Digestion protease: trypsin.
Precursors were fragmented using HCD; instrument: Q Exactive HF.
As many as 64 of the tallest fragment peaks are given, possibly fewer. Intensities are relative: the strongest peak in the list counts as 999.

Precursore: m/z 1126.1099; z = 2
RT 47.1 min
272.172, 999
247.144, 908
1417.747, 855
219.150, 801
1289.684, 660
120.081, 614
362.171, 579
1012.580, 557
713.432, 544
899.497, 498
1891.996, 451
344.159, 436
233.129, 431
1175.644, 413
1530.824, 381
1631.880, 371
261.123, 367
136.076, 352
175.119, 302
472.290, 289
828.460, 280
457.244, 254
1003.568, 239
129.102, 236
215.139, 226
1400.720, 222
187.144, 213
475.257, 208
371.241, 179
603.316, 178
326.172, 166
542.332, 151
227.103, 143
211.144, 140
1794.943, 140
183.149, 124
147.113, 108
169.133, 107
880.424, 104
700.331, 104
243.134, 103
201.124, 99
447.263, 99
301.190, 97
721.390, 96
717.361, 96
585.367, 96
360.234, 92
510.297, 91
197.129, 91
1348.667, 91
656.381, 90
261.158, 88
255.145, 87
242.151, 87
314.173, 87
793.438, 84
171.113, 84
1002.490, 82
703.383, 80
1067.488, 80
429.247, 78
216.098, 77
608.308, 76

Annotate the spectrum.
[(120.081, "F immonium"), (136.076, "Y immonium"), (169.133, "int VP-CO"), (175.119, "y1"), (183.149, "int LP-CO"), (187.144, "int TI-CO"), (197.129, "int VP"), (201.124, "int TV"), (211.144, "int LP"), (215.139, "int TI"), (219.150, "a2"), (233.129, "int PY-CO"), (242.151, "int IQ"), (247.144, "b2"), (255.145, "y2-NH3"), (261.123, "int PY"), (272.172, "y2"), (344.159, "int PYT-H2O"), (362.171, "int PYT"), (371.241, "y3"), (457.244, "int TIQN"), (472.290, "y4"), (475.257, "int LPYT"), (603.316, "int PYTIQ"), (703.383, "b6-H2O"), (713.432, "y6"), (717.361, "int PYTIQN"), (721.390, "b6"), (828.460, "y7"), (899.497, "y8"), (1012.580, "y9"), (1175.644, "y10"), (1289.684, "y11"), (1400.720, "y12-NH3"), (1417.747, "y12"), (1530.824, "y13"), (1631.880, "y14"), (1794.943, "y15"), (1891.996, "y16")]

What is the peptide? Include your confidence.
FVLPYTIQNYLADQITVPR, 99%

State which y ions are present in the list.
y1, y2, y3, y4, y6, y7, y8, y9, y10, y11, y12, y13, y14, y15 and y16.

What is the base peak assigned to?
The peak at m/z 272.172 is y2: the last 2 residues (PR), charge 1+.

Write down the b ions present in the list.
b2 and b6.

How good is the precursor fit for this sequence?
The error is +0.2 ppm, given a calculated m/z of 1126.1097.